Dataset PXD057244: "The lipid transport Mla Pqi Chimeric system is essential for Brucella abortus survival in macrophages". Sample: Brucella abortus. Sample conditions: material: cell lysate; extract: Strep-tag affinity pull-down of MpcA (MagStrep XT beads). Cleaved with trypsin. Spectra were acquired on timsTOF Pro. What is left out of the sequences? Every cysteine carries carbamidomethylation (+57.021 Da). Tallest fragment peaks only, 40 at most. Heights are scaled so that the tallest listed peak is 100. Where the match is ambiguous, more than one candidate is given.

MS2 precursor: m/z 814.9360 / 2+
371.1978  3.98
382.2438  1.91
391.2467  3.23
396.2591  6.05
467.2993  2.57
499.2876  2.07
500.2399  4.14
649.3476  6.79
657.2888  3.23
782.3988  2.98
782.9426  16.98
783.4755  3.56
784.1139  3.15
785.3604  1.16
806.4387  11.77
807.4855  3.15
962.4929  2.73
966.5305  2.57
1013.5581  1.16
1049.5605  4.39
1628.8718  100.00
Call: KPAVAAEDLAM[+15.9949]IAGQK
Confidence: 0.90
Theoretical neutral mass: 1627.8603 Da; Precursor mass error: -1.8 ppm; Explained intensity: 87%; Protein: Large ribosomal subunit protein uL5 (rplE, Q57CS0); Precursor neutral mass: 1627.857 Da; Stretches of unproven order: K1-V4, A6-E7, L9-A10, M11-A13, G14-K16
What each peak is:
y9	962.49
b4	396.26
b5	467.30
b8	782.40
b10	966.53
b13^2	649.35
y5-NH3	499.29
y8-CH4SO	783.48
b11-CH4SO	1049.56
precursor-CH4SO^2	782.94
precursor-NH3^2	806.44
precursor	1628.87